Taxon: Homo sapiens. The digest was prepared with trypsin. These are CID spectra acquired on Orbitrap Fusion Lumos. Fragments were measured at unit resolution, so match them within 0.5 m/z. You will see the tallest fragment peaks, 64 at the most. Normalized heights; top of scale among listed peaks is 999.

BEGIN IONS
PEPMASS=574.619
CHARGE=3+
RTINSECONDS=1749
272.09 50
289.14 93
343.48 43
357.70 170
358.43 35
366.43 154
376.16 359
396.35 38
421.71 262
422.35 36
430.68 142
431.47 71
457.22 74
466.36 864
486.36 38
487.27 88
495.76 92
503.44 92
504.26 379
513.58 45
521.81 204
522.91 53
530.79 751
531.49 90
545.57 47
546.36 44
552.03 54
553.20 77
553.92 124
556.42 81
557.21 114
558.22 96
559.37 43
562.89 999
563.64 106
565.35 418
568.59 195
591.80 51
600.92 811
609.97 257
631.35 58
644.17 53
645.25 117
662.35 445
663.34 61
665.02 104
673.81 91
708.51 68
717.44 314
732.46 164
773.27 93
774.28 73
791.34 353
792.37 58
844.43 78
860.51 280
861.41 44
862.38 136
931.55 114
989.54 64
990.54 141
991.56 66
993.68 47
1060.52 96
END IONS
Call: (tmt)-LC(cam)AGTQAESAQSNR (near certain)
Modifications: a TMT 6/10/11-plex tag on the N-terminus and carbamidomethylation on C2
Elemental formula: C65[13C]4H117N22[15N]O26S
Monoisotopic mass: 1720.8365 Da
Explained intensity: 67%
Source protein: Glutamate-rich WD repeat-containing protein 1 (GRWD1, Q9BQ67)
Residues: 89-102
Observed mass: 1720.835 Da
Ions assigned: y2 (289.14); y3 (376.16); y7++ (396.35); b7-H2O++ (457.22); b7++ (466.36); y9++ (495.76); b2 (503.44); y4 (504.26); b8-H2O++ (521.81); b8++ (530.79); b3-H2O (556.42); b9-H2O++ (565.35); b10-H2O++ (600.92); b10++ (609.97); b4 (631.35); y6-NH3 (645.25); y6 (662.35); y6 iso1 (663.34); b11-H2O++ (665.02); b11++ (673.81); b12-H2O++ (708.51); b12++ (717.44); b5 (732.46); y7 (791.34); y7 iso1 (792.37); y8-H2O (844.43); b6 (860.51); b6 iso1 (861.41); y8 (862.38); b7 (931.55); y9 (990.54); y9 iso1 (991.56); b8 (1060.52)